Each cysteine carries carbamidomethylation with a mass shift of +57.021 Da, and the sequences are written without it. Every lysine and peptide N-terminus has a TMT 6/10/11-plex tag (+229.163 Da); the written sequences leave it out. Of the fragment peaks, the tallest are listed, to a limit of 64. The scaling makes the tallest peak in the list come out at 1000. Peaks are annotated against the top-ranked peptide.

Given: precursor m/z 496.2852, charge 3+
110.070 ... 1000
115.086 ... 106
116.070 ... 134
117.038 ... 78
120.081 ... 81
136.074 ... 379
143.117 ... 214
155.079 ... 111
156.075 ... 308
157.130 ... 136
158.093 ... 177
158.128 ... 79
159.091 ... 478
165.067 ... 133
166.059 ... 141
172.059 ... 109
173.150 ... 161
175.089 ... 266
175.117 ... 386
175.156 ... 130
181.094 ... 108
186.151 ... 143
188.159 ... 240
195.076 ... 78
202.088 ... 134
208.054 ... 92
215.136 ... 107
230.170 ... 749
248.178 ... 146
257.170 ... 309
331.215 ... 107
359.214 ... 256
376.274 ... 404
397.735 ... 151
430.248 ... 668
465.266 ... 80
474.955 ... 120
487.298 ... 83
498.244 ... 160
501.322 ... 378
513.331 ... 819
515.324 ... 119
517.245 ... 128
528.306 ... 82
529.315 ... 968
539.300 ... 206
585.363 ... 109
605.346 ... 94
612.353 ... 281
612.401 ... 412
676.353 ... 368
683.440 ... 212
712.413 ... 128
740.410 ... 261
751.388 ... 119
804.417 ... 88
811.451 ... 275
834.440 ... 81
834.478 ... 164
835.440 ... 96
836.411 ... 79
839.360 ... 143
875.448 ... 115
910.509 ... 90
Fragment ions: 376.27 (y1), 513.33 (y2), 257.17 (y2²⁺), 612.40 (y3), 683.44 (y4), 359.21 (b1), 430.25 (b2), 529.32 (b3), 676.35 (b4), 804.42 (b5), 875.45 (b6), 397.74 (y5-NH3²⁺), 612.35 (b4-CH4SO), 740.41 (b5-CH4SO), 811.45 (b6-CH4SO), 331.22 (a1), 501.32 (a3), 474.96 (prec-CH4SO³⁺), 110.07 (H immonium), 230.17 (cleaved tag)
Interpretation: EAVM(ox)QAVHK
How sure: 99%
Lower-ranked matches: none found
Mass error: -2.8 ppm
Precursor neutral mass: 1485.834 Da

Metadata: Sample conditions: organism: Haematococcus pluvialis; material: extracellular vesicles from culture medium; treatment: high light (350 µmol/m2/s) and sodium acetate (45 mM) stress; extract: exosome protein extraction kit, tryptic peptides; method: TMT labelling, HPLC fractionation, LC-MS/MS. Enzymatic digestion was performed using trypsin.